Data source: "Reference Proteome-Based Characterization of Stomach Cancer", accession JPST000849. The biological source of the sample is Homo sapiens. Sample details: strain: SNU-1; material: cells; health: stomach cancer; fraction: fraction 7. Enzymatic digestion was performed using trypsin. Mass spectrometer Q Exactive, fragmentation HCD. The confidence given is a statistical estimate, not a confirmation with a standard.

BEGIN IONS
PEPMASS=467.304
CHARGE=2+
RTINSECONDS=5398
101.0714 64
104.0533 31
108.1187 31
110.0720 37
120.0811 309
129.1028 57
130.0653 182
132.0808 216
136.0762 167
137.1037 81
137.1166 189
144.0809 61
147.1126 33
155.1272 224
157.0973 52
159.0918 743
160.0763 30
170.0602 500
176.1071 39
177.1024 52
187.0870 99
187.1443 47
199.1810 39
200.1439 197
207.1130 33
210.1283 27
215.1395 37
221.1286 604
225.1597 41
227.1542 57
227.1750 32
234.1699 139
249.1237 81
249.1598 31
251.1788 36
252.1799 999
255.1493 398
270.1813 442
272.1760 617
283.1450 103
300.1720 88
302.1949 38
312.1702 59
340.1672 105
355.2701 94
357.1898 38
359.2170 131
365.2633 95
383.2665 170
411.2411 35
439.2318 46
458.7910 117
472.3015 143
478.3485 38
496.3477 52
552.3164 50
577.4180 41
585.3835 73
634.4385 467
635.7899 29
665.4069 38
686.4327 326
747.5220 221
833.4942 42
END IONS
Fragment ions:
mz,ion
137.12,y1-H2O
155.13,y1
159.09,W immonium
234.17,y2-H2O
252.18,y2
270.18,LGV internal
272.18,a2
300.17,b2
357.19,b3
365.26,y3
383.27,LGVL internal
458.79,precursor-NH3^2+
478.35,y4
577.42,y5
634.44,y6
747.52,y7
Proposed peptide: WLGVLLPK[Label:13C(6)15N(2)]
Match probability: 0.99
Modifications: a heavy SILAC label on K8
Formula: C41[13C]6H76N8[15N]2O9
Theoretical neutral mass: 932.5939 Da
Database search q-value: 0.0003
From protein: Beta-galactosidase (GLB1, P16278)
Position in protein: 161-168
Taxon: Homo sapiens
Stretches of unproven order: none